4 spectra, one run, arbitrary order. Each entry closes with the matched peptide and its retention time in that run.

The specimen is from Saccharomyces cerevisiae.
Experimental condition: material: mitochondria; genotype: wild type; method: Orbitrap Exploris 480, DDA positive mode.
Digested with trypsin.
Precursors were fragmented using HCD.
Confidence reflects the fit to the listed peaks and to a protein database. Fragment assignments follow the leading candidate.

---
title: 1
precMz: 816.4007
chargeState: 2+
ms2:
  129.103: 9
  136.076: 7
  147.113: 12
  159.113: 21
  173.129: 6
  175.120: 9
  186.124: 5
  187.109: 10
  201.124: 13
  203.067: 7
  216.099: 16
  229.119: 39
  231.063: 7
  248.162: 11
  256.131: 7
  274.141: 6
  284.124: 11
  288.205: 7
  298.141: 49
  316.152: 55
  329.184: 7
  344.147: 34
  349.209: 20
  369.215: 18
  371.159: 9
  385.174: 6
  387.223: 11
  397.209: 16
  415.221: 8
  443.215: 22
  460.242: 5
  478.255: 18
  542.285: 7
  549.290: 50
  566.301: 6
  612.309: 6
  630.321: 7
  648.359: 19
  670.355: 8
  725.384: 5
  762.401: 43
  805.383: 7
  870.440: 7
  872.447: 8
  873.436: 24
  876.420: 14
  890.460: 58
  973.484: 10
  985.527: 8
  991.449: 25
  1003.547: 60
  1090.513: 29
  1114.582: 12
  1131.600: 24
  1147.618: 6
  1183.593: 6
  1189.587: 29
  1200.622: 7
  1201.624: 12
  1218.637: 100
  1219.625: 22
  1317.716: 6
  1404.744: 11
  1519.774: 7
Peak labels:
175.120 → y1 +R
805.383 → y8
876.420 → y9 +A
991.449 → y10 +D
1090.513 → y11 +V
1189.587 → y12 +V
231.063 → b2 +DD
344.147 → b3 +L
443.215 → b4 +V
542.285 → b5 +V
203.067 → a2
316.152 → a3
415.221 → a4
Match: DDLVVVDANSGGSLDR (0.99)
RT: 41.8 min

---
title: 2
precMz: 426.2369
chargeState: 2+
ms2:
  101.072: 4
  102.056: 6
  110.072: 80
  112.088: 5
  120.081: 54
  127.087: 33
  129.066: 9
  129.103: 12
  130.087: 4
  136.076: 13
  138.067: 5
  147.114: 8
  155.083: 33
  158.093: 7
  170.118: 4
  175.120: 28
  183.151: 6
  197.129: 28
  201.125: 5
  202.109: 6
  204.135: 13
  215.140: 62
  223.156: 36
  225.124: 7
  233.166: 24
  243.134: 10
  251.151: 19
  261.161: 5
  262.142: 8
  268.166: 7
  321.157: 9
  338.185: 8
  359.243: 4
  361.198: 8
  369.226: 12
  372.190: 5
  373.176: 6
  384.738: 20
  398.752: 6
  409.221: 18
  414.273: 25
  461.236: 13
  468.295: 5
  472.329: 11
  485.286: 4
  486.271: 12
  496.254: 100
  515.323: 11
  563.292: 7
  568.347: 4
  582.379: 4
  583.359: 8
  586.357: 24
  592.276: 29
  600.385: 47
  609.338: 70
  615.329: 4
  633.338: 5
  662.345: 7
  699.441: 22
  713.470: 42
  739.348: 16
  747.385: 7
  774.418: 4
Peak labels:
175.120 → y1 +R
338.185 → y2 +Y
409.221 → y3 +A
496.254 → y4 +S
609.338 → y5 +I
243.134 → b2 +EI
158.093 → y1-NH3
321.157 → y2-NH3
225.124 → b2-H2O
102.056 → a1
215.140 → a2
112.088 → imm R-NH3
136.076 → imm Y
Match: EIISAYR (0.99)
RT: 23.7 min

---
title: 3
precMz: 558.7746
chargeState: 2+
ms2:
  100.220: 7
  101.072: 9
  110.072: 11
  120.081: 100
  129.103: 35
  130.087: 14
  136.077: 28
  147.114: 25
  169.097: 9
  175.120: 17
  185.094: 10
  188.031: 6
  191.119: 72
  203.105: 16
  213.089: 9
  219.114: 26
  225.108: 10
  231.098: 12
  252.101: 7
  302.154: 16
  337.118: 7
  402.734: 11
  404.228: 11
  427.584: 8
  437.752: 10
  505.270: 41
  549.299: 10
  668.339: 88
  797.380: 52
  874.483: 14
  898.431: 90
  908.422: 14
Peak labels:
175.120 → y1 +R
404.228 → y3 +QT
505.270 → y4 +T
668.339 → y5 +Y
797.380 → y6 +E
898.431 → y7 +T
219.114 → b2 +AF
302.154 → b3-H2O
191.119 → a2
203.105 → int(TE-CO)
213.089 → int(TE-H2O)
231.098 → int(TE)
101.072 → imm Q
120.081 → imm F
136.077 → imm Y
Match: AFTEYTQTR (0.99)
RT: 21.0 min

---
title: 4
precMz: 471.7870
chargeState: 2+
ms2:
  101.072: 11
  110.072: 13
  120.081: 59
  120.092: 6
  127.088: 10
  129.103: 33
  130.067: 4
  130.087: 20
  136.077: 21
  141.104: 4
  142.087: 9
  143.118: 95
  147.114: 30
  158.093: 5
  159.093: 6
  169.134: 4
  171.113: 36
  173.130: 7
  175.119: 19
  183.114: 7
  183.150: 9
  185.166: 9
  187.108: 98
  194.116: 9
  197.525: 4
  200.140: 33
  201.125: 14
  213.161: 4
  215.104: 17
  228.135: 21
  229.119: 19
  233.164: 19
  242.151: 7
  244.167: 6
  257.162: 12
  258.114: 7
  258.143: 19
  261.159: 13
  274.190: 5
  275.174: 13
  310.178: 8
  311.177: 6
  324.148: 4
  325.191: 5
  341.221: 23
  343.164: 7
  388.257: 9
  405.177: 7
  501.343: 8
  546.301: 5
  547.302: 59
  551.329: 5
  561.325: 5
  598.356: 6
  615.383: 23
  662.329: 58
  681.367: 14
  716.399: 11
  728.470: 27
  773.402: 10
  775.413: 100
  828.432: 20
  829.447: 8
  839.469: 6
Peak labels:
147.114 → y1 +K
275.174 → y2 +Q
388.257 → y3 +I
501.343 → y4 +L
615.383 → y5 +N
728.470 → y6 +I
215.104 → b2 +DV
129.103 → y1-H2O
130.087 → y1-NH3
257.162 → y2-H2O
258.143 → y2-NH3
598.356 → y5-NH3
310.178 → b3-H2O
187.108 → a2
341.221 → int(INL)
101.072 → imm Q
Match: DVINLIQK (0.99)
RT: 46.5 min